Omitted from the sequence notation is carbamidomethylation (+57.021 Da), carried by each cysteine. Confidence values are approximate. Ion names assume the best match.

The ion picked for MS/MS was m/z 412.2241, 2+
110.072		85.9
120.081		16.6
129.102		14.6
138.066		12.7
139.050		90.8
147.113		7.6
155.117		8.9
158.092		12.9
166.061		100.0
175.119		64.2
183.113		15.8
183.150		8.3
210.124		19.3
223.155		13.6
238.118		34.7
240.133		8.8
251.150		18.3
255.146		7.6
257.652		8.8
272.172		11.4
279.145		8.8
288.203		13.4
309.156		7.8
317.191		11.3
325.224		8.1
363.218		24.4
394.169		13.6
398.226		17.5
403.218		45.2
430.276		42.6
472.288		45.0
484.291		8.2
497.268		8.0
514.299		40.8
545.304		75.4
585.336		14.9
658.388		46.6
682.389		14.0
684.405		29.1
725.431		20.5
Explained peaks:
175.119 → y1 +R
317.191 → y3 +AA
430.276 → y4 +L
545.304 → y5 +D
658.388 → y6 +L
166.061 → b1 +[Formyl]-H
279.145 → b2 +L
394.169 → b3 +D
158.092 → y1-NH3
138.066 → a1
251.150 → a2
403.218 → parent-H2O^2
110.072 → immonium H
Proposed peptide: [Formyl]-HLDLAAR [0.85]
Formula: C35H58N12O11 | Precursor error: -1.4 ppm | Share of listed intensity explained: 51% | Bonds covered: 5 of 6 | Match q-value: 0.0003 | Protein's organism: Mus musculus | Observed mass: 822.434 Da

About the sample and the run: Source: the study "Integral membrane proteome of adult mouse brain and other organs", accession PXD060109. organism=Mus musculus. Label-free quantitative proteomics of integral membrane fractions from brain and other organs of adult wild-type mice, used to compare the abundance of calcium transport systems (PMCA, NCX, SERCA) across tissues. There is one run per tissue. enzyme=trypsin.